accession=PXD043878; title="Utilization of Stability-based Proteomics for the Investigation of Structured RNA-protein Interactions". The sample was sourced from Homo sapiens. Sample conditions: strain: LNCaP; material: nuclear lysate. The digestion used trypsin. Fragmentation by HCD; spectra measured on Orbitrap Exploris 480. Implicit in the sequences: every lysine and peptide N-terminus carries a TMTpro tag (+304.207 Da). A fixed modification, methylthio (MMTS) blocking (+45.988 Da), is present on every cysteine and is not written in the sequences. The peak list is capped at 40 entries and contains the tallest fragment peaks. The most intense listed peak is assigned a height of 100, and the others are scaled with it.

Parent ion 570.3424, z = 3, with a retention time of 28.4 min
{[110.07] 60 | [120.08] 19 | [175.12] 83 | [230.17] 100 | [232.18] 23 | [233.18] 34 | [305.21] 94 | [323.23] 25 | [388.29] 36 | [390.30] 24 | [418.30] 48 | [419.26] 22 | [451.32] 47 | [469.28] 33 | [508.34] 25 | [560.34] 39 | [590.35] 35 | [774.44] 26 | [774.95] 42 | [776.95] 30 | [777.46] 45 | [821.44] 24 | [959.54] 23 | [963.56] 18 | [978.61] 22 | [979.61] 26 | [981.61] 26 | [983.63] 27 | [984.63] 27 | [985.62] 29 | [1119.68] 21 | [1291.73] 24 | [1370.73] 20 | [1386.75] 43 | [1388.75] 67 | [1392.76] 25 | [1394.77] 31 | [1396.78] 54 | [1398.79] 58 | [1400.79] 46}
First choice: LGDSSGPALKR - 90%
PTMs: only the fixed ones
Molecular formula: C62[13C]14H131N17[15N]4O22
Calculated monoisotopic mass: 1708.0129 Da
Precursor mass error: -4.4 ppm
Explained intensity: 26%
Organism: Homo sapiens
Marked peaks: y_1 = 175.12 | tag ion = 305.21 | a_1 = 390.30 | b_1 = 418.30 | y_8^2+ = 560.34 | b_3 = 590.35 | b_6 = 821.44 | y_8 = 1119.68 | y_10 = 1291.73